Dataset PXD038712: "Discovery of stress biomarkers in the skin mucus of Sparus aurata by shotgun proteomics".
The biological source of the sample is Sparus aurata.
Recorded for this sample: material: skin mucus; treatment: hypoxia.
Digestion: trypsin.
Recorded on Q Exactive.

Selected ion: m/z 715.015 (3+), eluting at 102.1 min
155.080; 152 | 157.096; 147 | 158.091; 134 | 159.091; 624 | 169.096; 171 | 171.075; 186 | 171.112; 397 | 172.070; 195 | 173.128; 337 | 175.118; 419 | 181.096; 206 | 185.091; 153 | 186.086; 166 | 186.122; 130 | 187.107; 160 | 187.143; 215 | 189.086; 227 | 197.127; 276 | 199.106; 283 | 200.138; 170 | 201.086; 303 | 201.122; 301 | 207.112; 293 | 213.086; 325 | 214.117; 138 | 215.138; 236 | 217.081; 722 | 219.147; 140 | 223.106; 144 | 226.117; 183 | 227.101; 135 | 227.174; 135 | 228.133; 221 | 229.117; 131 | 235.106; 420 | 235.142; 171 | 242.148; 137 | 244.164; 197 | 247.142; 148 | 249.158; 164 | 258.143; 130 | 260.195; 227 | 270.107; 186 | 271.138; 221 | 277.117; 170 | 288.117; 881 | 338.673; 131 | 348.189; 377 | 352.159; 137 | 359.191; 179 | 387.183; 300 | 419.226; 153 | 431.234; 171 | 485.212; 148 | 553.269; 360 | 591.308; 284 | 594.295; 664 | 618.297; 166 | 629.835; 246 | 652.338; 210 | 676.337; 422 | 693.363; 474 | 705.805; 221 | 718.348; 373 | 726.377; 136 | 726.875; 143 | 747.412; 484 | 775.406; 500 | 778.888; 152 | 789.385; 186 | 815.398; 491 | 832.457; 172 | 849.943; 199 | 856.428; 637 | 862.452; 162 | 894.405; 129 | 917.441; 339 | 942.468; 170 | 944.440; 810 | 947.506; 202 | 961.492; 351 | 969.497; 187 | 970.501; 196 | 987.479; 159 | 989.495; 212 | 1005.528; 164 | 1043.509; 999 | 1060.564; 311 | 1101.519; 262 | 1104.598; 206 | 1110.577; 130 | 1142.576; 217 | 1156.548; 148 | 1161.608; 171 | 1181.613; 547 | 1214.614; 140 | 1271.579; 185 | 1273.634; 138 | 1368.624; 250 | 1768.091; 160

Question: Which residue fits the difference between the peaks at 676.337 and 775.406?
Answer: The residue matching the gap of 99.069 is valine (V), residue mass 99.068.

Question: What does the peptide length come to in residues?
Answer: 17 residues.

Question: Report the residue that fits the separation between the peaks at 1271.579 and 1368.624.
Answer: The separation is 97.045, consistent with proline (P) at residue mass 97.053.

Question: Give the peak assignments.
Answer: y1-NH3 = 158.091, imm. W = 159.091, y1 = 175.118, PDG internal = 270.107, b5++ = 338.673, y3 = 431.234, y4 = 594.295, b5 = 676.337, y5 = 693.363, a6 = 747.412, b6 = 775.406, y6 = 856.428, b8 = 987.479, b10 = 1101.519, y9 = 1156.548, y10 = 1271.579, y11 = 1368.624

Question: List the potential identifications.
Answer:
#1 YREVQVPDGGWYVYQQR - 99%
Apparently also in the isolation window: VSRYPDAQQLFVGNVPHDVDKTELK (4+), giving b2 = 187.107, y2 = 260.195, b6 = 718.348, b7 = 789.385, b8 = 917.441, y10 = 1181.613